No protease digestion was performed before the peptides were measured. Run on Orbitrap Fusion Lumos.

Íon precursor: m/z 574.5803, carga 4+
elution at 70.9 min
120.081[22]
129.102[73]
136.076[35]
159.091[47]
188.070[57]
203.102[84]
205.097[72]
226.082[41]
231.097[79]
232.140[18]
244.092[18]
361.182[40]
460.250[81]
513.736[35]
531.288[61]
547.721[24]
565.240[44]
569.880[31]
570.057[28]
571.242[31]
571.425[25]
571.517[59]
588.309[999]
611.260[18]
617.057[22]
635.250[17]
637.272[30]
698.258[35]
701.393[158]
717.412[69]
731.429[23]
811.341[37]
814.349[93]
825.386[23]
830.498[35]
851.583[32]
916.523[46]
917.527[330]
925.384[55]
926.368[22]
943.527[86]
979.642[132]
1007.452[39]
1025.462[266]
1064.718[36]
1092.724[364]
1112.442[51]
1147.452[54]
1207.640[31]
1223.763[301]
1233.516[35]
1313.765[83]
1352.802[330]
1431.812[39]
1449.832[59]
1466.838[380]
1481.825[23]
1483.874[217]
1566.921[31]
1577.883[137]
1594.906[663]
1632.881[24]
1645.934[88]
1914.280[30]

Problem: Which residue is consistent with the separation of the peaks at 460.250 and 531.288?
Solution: A difference of 71.038 is observed; it matches alanine (A), residue mass 71.037.

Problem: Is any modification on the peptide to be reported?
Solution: Negative.

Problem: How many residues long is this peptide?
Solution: 20 residues.

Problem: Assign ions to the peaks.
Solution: 588.309 = y6+, 1594.906 = b13+, 1466.838 = b12+, 1092.724 = b9+, 1352.802 = b11+, 1223.763 = b10+, 701.393 = y7+, 1577.883 = b13-NH3+, 979.642 = b8+, 460.250 = y4+, 531.288 = y5+, 1449.832 = b12-NH3+, 226.082 = int. EN-H2O, 361.182 = y3+, 851.583 = b7+, 1566.921 = a13+, 244.092 = int. EN, 232.140 = y2+

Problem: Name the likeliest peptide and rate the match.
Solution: LKQLRVLQLMENQIGAVERG
Probability: 98%